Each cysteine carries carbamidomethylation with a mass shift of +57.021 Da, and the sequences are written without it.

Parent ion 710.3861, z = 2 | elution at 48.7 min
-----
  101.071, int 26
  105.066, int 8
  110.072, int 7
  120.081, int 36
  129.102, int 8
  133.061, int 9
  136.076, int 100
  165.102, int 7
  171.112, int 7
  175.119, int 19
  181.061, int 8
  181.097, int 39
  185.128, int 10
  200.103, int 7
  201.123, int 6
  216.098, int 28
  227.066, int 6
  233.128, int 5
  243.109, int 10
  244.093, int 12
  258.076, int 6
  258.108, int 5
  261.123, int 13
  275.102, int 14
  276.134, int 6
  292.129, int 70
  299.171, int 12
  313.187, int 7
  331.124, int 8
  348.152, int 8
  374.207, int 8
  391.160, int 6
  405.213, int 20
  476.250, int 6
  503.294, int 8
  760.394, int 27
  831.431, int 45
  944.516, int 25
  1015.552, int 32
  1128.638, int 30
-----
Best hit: YQLAIAGAEQSLR
Probability correct: 99%
PTMs: none; Monoisotopic mass: 1418.7518 Da; Cleavages seen: 7 of 12; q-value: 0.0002; Residues the ladder does not order: Y1-Q2, G7-E9, Q10-L12
Peaks accounted for:
175.119: y1
503.294: y4
760.394: y7
831.431: y8
944.516: y9
1015.552: y10
1128.638: y11
292.129: b2
405.213: b3
476.250: b4
275.102: b2-17
185.128: internal LA
200.103: internal AGA
201.123: internal SL
216.098: internal QS
258.108: internal EQ
313.187: internal QLA
101.071: Q immonium
136.076: Y immonium

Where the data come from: Organism: Synechococcus elongatus PCC 7942 = FACHB-805. The study examines how thylakoid membranes and photosynthetic complexes are formed in the cyanobacterium Synechococcus elongatus PCC 7942. Thylakoid biogenesis was modulated by light: cultures were grown 14 days under growth light or high light, then the high-light culture was moved to low light for 5 days. Thylakoid membrane proteomes were compared across these stages by label-free quantification. The sample: strain: PCC 7942; material: isolated thylakoid membranes; genotype: wild type; medium: BG11; treatment: growth light (40 µmol photons m-2 s-1); time: 14 days. Digestion protease: trypsin. Note that the instrument was Q Exactive.